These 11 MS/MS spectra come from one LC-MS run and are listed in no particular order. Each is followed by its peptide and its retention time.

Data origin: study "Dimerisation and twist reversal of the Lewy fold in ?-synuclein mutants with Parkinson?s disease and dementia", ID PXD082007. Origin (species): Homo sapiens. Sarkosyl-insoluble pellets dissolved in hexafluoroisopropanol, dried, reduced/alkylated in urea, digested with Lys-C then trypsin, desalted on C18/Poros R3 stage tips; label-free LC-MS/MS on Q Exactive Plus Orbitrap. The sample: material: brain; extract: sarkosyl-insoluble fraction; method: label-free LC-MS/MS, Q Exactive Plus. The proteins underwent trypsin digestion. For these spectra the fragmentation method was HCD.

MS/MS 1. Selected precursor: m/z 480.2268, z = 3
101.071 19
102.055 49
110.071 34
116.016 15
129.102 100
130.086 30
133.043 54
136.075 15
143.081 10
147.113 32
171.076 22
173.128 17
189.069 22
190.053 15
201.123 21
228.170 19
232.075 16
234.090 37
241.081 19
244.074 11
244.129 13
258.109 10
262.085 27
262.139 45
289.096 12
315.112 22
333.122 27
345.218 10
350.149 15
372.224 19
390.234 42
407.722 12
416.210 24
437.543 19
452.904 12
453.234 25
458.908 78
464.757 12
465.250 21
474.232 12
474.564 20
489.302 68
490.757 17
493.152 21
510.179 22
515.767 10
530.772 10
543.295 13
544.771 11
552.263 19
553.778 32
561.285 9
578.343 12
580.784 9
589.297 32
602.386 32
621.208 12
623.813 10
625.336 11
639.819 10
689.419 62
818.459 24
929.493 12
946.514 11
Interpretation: C(+57.02)TAC(+57.02)QESIVKDK
Posterior probability: 0.99
Marked peaks: immonium Q at 101.071 | immonium E at 102.055 | y1-H2O at 129.102 | y1-NH3 at 130.086 | a1 at 133.043 | y1 at 147.113 | int. SI-CO at 173.128 | int. SI at 201.123 | int. VK at 228.170 | int. AC(+57.02) at 232.075 | a2 at 234.090 | b2-H2O at 244.074 | y2-H2O at 244.129 | int. QE at 258.109 | b2 at 262.085 | y2 at 262.139 | int. C(+57.02)Q at 289.096 | b3-H2O at 315.112 | b3 at 333.122 | y3-H2O at 372.224 | y3 at 390.234 | y8-H2O²⁺ at 464.757 | y8-NH3²⁺ at 465.250 | y4 at 489.302 | b4 at 493.152 | y9-H2O²⁺ at 544.771 | y9²⁺ at 553.778 | y10-NH3²⁺ at 580.784 | y10²⁺ at 589.297 | y5 at 602.386 | b5 at 621.208 | y11²⁺ at 639.819 | y6 at 689.419 | y7 at 818.459 | y8-NH3 at 929.493 | y8 at 946.514
Recorded at 21.0 min

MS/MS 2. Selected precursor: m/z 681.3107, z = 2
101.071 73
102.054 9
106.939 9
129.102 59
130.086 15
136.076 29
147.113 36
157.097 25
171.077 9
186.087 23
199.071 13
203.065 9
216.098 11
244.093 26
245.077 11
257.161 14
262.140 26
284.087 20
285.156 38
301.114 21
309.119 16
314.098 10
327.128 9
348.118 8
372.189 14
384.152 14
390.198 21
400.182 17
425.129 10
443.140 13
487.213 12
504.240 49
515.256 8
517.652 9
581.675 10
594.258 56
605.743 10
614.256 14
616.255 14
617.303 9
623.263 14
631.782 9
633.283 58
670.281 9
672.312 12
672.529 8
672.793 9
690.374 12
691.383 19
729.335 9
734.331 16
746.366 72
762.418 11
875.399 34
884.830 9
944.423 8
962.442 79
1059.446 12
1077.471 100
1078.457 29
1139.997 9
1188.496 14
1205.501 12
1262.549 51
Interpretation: VGQDSELENQDK
Posterior probability: 0.99
Marked peaks: immonium Q at 101.071 | immonium E at 102.054 | a2 at 129.102 | y1-NH3 at 130.086 | y1 at 147.113 | b2 at 157.097 | int. GQ at 186.087 | int. DS at 203.065 | int. QD-CO at 216.098 | int. QD at 244.093 | a3 at 257.161 | y2 at 262.140 | b3 at 285.156 | int. GQD at 301.114 | y3-H2O at 372.189 | y3 at 390.198 | b4 at 400.182 | b5 at 487.213 | y4 at 504.240 | y10-H2O²⁺ at 594.258 | b6 at 616.255 | y11-NH3²⁺ at 623.263 | y11²⁺ at 631.782 | y5 at 633.283 | parent-H2O²⁺ at 672.312 | parent-NH3²⁺ at 672.793 | b7 at 729.335 | y6 at 746.366 | y8-H2O at 944.423 | y8 at 962.442 | y9 at 1077.471 | y10-NH3 at 1188.496 | y11 at 1262.549
Recorded at 20.1 min

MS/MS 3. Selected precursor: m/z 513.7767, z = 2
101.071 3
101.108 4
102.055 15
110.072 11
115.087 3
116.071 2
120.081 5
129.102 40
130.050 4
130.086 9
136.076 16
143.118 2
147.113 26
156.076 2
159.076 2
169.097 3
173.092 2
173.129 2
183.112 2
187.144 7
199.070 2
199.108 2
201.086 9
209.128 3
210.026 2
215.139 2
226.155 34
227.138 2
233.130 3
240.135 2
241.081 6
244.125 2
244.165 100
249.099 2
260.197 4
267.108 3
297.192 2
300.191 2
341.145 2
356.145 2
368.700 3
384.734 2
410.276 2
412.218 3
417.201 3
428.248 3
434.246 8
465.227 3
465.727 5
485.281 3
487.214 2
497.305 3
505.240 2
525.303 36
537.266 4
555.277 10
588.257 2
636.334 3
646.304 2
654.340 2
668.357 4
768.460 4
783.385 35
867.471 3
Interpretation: (+42.01)-SEPKAIDPK
Posterior probability: 0.99
Marked peaks: immonium K at 101.108 | a1 at 102.055 | y1-H2O at 129.102 | b1 at 130.050 | y1-NH3 at 130.086 | y1 at 147.113 | y2-H2O at 226.155 | y2-NH3 at 227.138 | b2-H2O at 241.081 | y2 at 244.165 | int. PKA at 297.192 | b3 at 356.145 | y7²⁺ at 384.734 | int. PKAI at 410.276 | int. KAID at 428.248 | y5-H2O at 525.303 | b5-H2O at 537.266 | b5 at 555.277 | b6 at 668.357 | y7 at 768.460 | b7 at 783.385
Recorded at 29.1 min

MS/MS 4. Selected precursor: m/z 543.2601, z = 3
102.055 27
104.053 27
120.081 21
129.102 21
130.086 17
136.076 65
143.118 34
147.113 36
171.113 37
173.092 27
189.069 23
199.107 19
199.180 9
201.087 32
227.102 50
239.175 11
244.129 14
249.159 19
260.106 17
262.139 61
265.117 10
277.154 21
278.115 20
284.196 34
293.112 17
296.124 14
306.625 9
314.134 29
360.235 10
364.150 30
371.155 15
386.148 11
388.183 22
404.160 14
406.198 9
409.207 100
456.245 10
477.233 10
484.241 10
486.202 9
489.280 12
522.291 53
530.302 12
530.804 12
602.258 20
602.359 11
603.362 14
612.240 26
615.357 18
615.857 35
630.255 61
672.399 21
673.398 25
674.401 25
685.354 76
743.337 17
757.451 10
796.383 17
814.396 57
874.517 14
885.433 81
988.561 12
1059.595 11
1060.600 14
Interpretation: MGAPESGLAEYLFDK
Posterior probability: 0.99
Marked peaks: immonium E at 102.055 | immonium M at 104.053 | immonium F at 120.081 | y1-H2O at 129.102 | y1-NH3 at 130.086 | immonium Y at 136.076 | y1 at 147.113 | int. AE-CO at 173.092 | b2 at 189.069 | int. PE-CO at 199.107 | int. AE at 201.087 | int. PE at 227.102 | y2-H2O at 244.129 | int. YL-CO at 249.159 | b3 at 260.106 | y2 at 262.139 | int. EY-CO at 265.117 | int. YL at 277.154 | int. EY at 293.112 | int. PES-H2O at 296.124 | int. PES at 314.134 | int. AEY at 364.150 | int. PESG at 371.155 | int. EYL-H2O at 388.183 | int. EYL at 406.198 | y3 at 409.207 | int. LAEY at 477.233 | int. PESGL at 484.241 | b5 at 486.202 | y4 at 522.291 | a7 at 602.258 | b7-H2O at 612.240 | b7 at 630.255 | y5 at 685.354 | b8 at 743.337 | y6-H2O at 796.383 | y6 at 814.396 | y7 at 885.433
Probably co-isolated: LGLLGLANSLAIEGRK [z=3] - b2 at 171.113 | b3 at 284.196 | y3 at 360.235 | y4 at 489.280 | y5 at 602.359 | y6 at 673.398
Recorded at 147.2 min

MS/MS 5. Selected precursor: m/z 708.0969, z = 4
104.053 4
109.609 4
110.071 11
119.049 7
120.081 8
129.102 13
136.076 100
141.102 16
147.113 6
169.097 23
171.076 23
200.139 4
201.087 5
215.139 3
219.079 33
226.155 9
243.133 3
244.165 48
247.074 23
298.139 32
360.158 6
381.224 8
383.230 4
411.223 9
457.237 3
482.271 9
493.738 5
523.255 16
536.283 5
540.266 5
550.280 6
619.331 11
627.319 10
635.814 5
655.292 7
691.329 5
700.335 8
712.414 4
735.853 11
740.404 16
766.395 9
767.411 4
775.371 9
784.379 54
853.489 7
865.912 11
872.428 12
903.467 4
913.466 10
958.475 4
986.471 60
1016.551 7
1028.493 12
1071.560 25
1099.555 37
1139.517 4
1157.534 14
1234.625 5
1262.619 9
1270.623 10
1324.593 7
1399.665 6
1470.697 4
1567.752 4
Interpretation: DMIIRGGENIYPAELEDFFHTHPK
Posterior probability: 0.99
Marked peaks: immonium M at 104.053 | immonium H at 110.071 | immonium F at 120.081 | y1-H2O at 129.102 | immonium Y at 136.076 | int. PA-CO at 141.102 | y1 at 147.113 | int. PA at 169.097 | int. AE at 201.087 | int. EL-CO at 215.139 | a2 at 219.079 | y2-H2O at 226.155 | int. EL at 243.133 | y2 at 244.165 | b2 at 247.074 | int. PAE at 298.139 | b3 at 360.158 | y3 at 381.224 | int. PAEL at 411.223 | y7²⁺ at 457.237 | y4 at 482.271 | b9²⁺ at 493.738 | y13³⁺ at 523.255 | int. PAELE at 540.266 | b10²⁺ at 550.280 | y5 at 619.331 | y10²⁺ at 635.814 | int. PAELED at 655.292 | y11-H2O²⁺ at 691.329 | y11²⁺ at 700.335 | y12²⁺ at 735.853 | y6 at 766.395 | y13-H2O²⁺ at 775.371 | y13²⁺ at 784.379 | y14²⁺ at 865.912 | b8 at 872.428 | y7 at 913.466 | a9 at 958.475 | b9 at 986.471 | y8 at 1028.493 | a10 at 1071.560 | b10 at 1099.555 | y9-H2O at 1139.517 | y9 at 1157.534 | a11 at 1234.625 | b11 at 1262.619 | y10 at 1270.623 | y11 at 1399.665 | y12 at 1470.697 | y13 at 1567.752
Recorded at 147.1 min

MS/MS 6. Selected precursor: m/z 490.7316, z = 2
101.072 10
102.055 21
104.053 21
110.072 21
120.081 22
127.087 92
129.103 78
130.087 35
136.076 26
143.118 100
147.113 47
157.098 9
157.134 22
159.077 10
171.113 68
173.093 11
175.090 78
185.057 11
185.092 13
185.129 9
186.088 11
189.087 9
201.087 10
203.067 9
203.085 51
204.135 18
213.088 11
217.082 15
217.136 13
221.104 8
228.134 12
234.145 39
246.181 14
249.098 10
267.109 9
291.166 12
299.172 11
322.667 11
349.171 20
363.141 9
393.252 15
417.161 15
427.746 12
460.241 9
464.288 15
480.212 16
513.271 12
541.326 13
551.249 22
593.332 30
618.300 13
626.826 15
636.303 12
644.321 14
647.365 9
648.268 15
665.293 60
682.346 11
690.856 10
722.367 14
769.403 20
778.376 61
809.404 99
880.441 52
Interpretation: AMINAMDSK
Posterior probability: 0.99
Marked peaks: immonium M at 104.053 | y1-H2O at 129.103 | y1-NH3 at 130.087 | y1 at 147.113 | a2 at 175.090 | b2 at 203.085 | y2 at 234.145 | int. INA at 299.172 | y3 at 349.171 | y4 at 480.212 | y5 at 551.249 | y6-NH3 at 648.268 | y6 at 665.293 | y7 at 778.376
Recorded at 43.8 min

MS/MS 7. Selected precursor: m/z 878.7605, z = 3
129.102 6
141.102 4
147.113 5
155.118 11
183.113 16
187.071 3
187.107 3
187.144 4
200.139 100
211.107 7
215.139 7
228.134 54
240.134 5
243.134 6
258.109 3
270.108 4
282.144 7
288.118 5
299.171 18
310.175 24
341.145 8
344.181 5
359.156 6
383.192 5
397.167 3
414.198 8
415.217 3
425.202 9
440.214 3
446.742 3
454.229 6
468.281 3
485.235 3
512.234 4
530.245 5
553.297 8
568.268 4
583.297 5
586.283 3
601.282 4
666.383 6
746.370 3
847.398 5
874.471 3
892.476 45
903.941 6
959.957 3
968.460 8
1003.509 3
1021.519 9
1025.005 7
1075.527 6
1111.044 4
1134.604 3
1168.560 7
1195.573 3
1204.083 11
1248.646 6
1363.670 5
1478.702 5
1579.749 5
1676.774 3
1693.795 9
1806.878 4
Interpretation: NLADATIEINTDDNLEPELKDYK
Posterior probability: 0.99
Marked peaks: y1-H2O at 129.102 | y1 at 147.113 | int. AD at 187.071 | int. TI-CO at 187.144 | a2 at 200.139 | b2-NH3 at 211.107 | int. TI at 215.139 | b2 at 228.134 | int. IE at 243.134 | int. ADA at 258.109 | int. DAT-H2O at 270.108 | b3-NH3 at 282.144 | int. DAT at 288.118 | b3 at 299.171 | y2 at 310.175 | int. TIE at 344.181 | int. ADAT at 359.156 | b4-NH3 at 397.167 | b4 at 414.198 | int. ATIE at 415.217 | y3 at 425.202 | y7²⁺ at 446.742 | int. NLEP at 454.229 | int. PELK at 468.281 | b5 at 485.235 | y4 at 553.297 | b6-H2O at 568.268 | b6 at 586.283 | y5 at 666.383 | int. PELKDY at 746.370 | y14²⁺ at 847.398 | y7-H2O at 874.471 | y7 at 892.476 | y15²⁺ at 903.941 | y16-NH3²⁺ at 959.957 | y16²⁺ at 968.460 | y8-H2O at 1003.509 | y8 at 1021.519 | y17²⁺ at 1025.005 | y18²⁺ at 1075.527 | y19²⁺ at 1111.044 | y9 at 1134.604 | y20²⁺ at 1168.560 | y21-NH3²⁺ at 1195.573 | y21²⁺ at 1204.083 | y10 at 1248.646 | y11 at 1363.670 | y12 at 1478.702 | y13 at 1579.749 | y14-NH3 at 1676.774 | y14 at 1693.795 | y15 at 1806.878
Recorded at 141.5 min

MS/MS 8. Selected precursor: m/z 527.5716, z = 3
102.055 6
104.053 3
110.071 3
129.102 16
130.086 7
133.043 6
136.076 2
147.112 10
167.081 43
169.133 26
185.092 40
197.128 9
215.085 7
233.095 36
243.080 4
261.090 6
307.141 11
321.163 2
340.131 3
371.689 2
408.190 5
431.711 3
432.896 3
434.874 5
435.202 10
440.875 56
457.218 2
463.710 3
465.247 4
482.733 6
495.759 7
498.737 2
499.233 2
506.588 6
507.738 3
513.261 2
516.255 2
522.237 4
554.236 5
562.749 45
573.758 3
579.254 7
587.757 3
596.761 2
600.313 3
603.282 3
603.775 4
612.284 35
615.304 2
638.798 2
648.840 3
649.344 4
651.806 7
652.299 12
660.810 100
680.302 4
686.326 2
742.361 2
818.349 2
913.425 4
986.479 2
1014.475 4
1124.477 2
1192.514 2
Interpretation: EMPVC(+57.02)RQTGNTC(+57.02)K
Posterior probability: 0.99
Marked peaks: a1 at 102.055 | immonium M at 104.053 | y1-H2O at 129.102 | y1-NH3 at 130.086 | immonium C(cam) at 133.043 | y1 at 147.112 | int. PV-CO at 169.133 | int. PV at 197.128 | a2 at 233.095 | b2-H2O at 243.080 | b2 at 261.090 | y2 at 307.141 | b3-H2O at 340.131 | y3 at 408.190 | y11³⁺ at 440.875 | y8²⁺ at 482.733 | int. PVC(+57.02)R at 513.261 | y4 at 522.237 | y9-NH3²⁺ at 554.236 | y9²⁺ at 562.749 | y5 at 579.254 | y10-H2O²⁺ at 603.282 | y10-NH3²⁺ at 603.775 | y10²⁺ at 612.284 | y11-H2O²⁺ at 651.806 | y11-NH3²⁺ at 652.299 | y11²⁺ at 660.810 | y6 at 680.302 | int. PVC(+57.02)RQT at 742.361
Recorded at 17.7 min

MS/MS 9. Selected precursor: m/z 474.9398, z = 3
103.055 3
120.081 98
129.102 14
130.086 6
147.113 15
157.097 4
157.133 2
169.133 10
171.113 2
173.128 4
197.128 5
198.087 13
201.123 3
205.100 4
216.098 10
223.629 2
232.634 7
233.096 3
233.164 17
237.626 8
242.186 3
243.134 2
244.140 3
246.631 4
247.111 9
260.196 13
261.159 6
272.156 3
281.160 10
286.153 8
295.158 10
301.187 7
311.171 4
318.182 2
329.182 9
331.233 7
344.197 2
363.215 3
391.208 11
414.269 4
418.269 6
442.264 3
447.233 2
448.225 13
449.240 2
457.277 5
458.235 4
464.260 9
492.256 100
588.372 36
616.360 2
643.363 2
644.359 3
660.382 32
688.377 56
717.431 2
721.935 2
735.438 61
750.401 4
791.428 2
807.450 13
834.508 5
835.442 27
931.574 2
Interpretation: RSFTPVFLGSALK
Posterior probability: 0.99
Marked peaks: immonium F at 120.081 | y1-H2O at 129.102 | y1-NH3 at 130.086 | y1 at 147.113 | int. PV-CO at 169.133 | int. LG at 171.113 | int. PV at 197.128 | int. GSA-H2O at 198.087 | y4-NH3²⁺ at 201.123 | int. GSA at 216.098 | int. FL-CO at 233.164 | b4-H2O²⁺ at 237.626 | y2-H2O at 242.186 | b2 at 244.140 | b4²⁺ at 246.631 | y2 at 260.196 | int. FL at 261.159 | b5-H2O²⁺ at 286.153 | b5²⁺ at 295.158 | int. FLG at 318.182 | int. LGSA at 329.182 | y3 at 331.233 | int. PVF at 344.197 | a3 at 363.215 | b3 at 391.208 | y4 at 418.269 | y5-H2O at 457.277 | a4 at 464.260 | b4 at 492.256 | y6 at 588.372 | a6 at 660.382 | b6 at 688.377 | y7-H2O at 717.431 | y7 at 735.438 | a7 at 807.450 | y8 at 834.508 | b7 at 835.442
Recorded at 138.3 min

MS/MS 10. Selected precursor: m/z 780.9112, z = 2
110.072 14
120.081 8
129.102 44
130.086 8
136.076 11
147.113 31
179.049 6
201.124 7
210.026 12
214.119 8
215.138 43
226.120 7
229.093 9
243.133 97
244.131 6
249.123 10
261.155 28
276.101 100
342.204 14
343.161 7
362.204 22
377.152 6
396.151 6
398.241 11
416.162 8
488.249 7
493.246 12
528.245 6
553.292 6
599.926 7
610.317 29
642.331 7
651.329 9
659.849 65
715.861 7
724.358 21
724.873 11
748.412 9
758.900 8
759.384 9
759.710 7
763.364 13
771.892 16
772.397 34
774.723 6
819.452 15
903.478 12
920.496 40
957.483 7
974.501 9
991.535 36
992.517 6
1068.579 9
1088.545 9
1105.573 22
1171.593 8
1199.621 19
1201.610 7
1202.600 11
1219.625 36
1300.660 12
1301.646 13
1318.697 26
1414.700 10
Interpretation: IEVNNATARVMTNK
Posterior probability: 0.99
Marked peaks: y1-H2O at 129.102 | y1-NH3 at 130.086 | y1 at 147.113 | int. VN at 214.119 | a2 at 215.138 | int. NN at 229.093 | b2 at 243.133 | y2-NH3 at 244.131 | y2 at 261.155 | b3 at 342.204 | int. EVN at 343.161 | y3 at 362.204 | y4 at 493.246 | y10²⁺ at 553.292 | y11²⁺ at 610.317 | b12-NH3²⁺ at 642.331 | y12-NH3²⁺ at 651.329 | y12²⁺ at 659.849 | y13-NH3²⁺ at 715.861 | y13²⁺ at 724.358 | y6 at 748.412 | parent-H2O²⁺ at 771.892 | parent-NH3²⁺ at 772.397 | y7 at 819.452 | y8-NH3 at 903.478 | y8 at 920.496 | y9-NH3 at 974.501 | y9 at 991.535 | b10 at 1068.579 | y10-NH3 at 1088.545 | y10 at 1105.573 | b11 at 1199.621 | y11-H2O at 1201.610 | y11-NH3 at 1202.600 | y11 at 1219.625 | b12 at 1300.660 | y12-NH3 at 1301.646 | y12 at 1318.697 | b13 at 1414.700
Recorded at 57.2 min

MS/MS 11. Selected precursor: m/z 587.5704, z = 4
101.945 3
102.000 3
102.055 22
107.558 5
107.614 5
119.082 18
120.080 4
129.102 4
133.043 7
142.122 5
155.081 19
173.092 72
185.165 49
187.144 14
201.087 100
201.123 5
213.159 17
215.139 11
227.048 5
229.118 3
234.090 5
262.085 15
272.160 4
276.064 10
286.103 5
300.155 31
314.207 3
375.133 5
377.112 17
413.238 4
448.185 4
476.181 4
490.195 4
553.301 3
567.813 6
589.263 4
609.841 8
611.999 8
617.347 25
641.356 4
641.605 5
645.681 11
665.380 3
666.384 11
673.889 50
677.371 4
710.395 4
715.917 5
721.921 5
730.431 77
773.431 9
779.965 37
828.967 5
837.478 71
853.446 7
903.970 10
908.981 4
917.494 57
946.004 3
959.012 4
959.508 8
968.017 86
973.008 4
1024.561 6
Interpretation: AEVITC(+57.02)DVLLVC(+57.02)IGRRPFTK
Posterior probability: 0.99
Marked peaks: immonium E at 102.055 | immonium F at 120.080 | y1-H2O at 129.102 | immonium C(cam) at 133.043 | a2 at 173.092 | int. VI-CO at 185.165 | int. IT-CO at 187.144 | b2 at 201.087 | int. EV-CO at 201.123 | int. VI at 213.159 | int. IT at 215.139 | int. EV at 229.118 | int. TC(+57.02)-CO at 234.090 | int. TC(+57.02) at 262.085 | a3 at 272.160 | int. C(+57.02)D at 276.064 | b3 at 300.155 | int. VIT at 314.207 | int. C(+57.02)DV at 375.133 | int. TC(+57.02)D at 377.112 | b4 at 413.238 | int. TC(+57.02)DV at 476.181 | int. ITC(+57.02)D at 490.195 | y9²⁺ at 567.813 | y15³⁺ at 611.999 | y10²⁺ at 617.347 | y16³⁺ at 645.681 | y11-NH3²⁺ at 665.380 | y11²⁺ at 673.889 | y12-NH3²⁺ at 721.921 | y12²⁺ at 730.431 | y13²⁺ at 779.965 | y14-NH3²⁺ at 828.967 | y14²⁺ at 837.478 | y15-NH3²⁺ at 908.981 | y15²⁺ at 917.494 | y16-H2O²⁺ at 959.012 | y16-NH3²⁺ at 959.508 | y16²⁺ at 968.017 | y17²⁺ at 1024.561
Recorded at 144.3 min